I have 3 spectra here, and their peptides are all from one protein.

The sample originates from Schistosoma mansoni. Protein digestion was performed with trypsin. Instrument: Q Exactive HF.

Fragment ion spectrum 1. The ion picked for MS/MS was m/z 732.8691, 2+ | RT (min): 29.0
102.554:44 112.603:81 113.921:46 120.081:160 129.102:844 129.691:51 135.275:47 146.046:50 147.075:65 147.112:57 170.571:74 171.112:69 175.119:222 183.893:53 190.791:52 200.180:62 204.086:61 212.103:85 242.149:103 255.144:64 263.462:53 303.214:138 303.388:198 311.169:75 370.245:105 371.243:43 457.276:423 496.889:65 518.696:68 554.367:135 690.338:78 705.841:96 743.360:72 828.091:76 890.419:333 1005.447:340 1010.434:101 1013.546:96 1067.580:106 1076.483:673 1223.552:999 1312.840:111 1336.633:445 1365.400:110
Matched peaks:
- imm. F, 120.081
- y1, 175.119
- y2, 303.214
- b3-H2O, 371.243
- y5, 690.338
- y7, 890.419
- y8, 1005.447
- y9, 1076.483
- y10, 1223.552
- y11, 1336.633
Proposed peptides:
1. KLFADAEEEEKR: very high, 99%

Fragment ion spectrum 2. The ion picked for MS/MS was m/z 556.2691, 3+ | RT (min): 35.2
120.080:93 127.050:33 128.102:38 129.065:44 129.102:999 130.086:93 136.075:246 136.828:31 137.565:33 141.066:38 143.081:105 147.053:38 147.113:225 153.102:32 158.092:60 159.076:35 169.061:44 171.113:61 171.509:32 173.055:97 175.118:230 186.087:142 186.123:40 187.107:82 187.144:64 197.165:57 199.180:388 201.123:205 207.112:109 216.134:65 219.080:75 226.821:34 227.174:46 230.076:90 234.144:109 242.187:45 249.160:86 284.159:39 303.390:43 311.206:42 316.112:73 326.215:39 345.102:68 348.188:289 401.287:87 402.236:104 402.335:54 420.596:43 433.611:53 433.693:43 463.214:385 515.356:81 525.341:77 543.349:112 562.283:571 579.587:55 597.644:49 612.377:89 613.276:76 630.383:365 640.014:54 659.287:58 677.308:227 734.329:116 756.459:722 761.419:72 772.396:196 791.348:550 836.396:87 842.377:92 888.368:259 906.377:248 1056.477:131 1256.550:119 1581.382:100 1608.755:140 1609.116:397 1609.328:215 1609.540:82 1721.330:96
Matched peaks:
- y1-H2O, 129.102
- y1-NH3, 130.086
- y1, 147.113
- y2-H2O, 216.134
- DGG internal, 230.076
- y2, 234.144
- b2, 242.187
- b3-H2O, 311.206
- DGGD internal, 345.102
- y3, 348.188
- y4, 463.214
- a5, 515.356
- b5-H2O, 525.341
- b5, 543.349
- y5, 562.283
- b6, 630.383
- y6, 677.308
- y7, 734.329
- b7, 761.419
- y8, 791.348
- y9-H2O, 888.368
- y9, 906.377
Proposed peptides:
1. KLSTLSMDGGDVDNSK: very high, 99%

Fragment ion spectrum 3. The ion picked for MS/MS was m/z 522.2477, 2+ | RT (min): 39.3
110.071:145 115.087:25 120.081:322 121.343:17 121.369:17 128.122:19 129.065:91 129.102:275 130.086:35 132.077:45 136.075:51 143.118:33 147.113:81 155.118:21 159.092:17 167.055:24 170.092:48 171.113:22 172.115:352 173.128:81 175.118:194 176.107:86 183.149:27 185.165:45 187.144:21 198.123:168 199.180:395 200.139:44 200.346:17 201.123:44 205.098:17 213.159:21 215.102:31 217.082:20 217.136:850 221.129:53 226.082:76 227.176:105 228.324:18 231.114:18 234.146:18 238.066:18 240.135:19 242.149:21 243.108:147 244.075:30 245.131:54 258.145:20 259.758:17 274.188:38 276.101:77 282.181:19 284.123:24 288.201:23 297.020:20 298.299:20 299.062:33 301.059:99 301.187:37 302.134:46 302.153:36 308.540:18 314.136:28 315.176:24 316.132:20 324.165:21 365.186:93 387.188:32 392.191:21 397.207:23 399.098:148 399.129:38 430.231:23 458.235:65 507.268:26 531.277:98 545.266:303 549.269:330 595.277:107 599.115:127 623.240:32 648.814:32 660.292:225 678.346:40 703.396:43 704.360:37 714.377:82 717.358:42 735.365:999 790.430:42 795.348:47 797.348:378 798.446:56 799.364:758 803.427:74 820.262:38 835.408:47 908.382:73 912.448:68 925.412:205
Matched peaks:
- imm. F, 120.081
- y1-H2O, 129.102
- y1-NH3, 130.086
- y1, 147.113
- y2-H2O, 200.139
- y2-NH3, 201.123
- a2, 217.136
- b2, 245.131
- y3-CH4SO, 301.187
- b3, 302.153
- y3, 365.186
- y4-CH4SO, 430.231
- y5-CH4SO, 531.277
- y5, 595.277
- y6-CH4SO, 678.346
- y7-CH4SO, 735.365
- y7, 799.364
- y8, 912.448
Proposed peptides:
1. MIGFTEM[+15.9949]AK: very high, 99%

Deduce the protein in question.
Vesicle-fusing ATPase (G4VMW9).

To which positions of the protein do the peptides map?
KLSTLSMDGGDVDNSK (148-163), KLFADAEEEEKR (304-315), MIGFTEMAK (575-583).

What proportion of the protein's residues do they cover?
In residues: 37 of 743, or 5%.